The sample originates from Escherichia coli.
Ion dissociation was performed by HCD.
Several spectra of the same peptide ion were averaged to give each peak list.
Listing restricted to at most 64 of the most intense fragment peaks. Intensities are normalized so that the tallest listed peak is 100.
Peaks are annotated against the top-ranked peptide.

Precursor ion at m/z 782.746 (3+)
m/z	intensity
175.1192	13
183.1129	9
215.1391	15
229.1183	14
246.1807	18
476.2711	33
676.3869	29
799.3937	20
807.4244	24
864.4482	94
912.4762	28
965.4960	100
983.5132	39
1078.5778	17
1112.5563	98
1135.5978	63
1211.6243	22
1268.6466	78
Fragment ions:
215.1391,internal-IT
229.1183,b2
246.1807,y2
476.2711,y4
676.3869,y6
799.3937,b7
807.4244,y7
864.4482,y8
912.4762,b8
965.4960,y9
983.5132,b9
1078.5778,y10
1112.5563,b10
1135.5978,y11
1211.6243,b11
1268.6466,b12
Putative peptide: LDDVREALAEVGITGMTVTEVK [0.99]
PTMs: none
Molecular formula: C100H172N26O36S
Calculated mass: 2345.2148 Da
Explained intensity: 97%
Cleavages seen: 13 of 21
Protein match: Nitrogen regulatory protein P-II 1 (glnB, P0A9Z1)
Position in protein: 13-34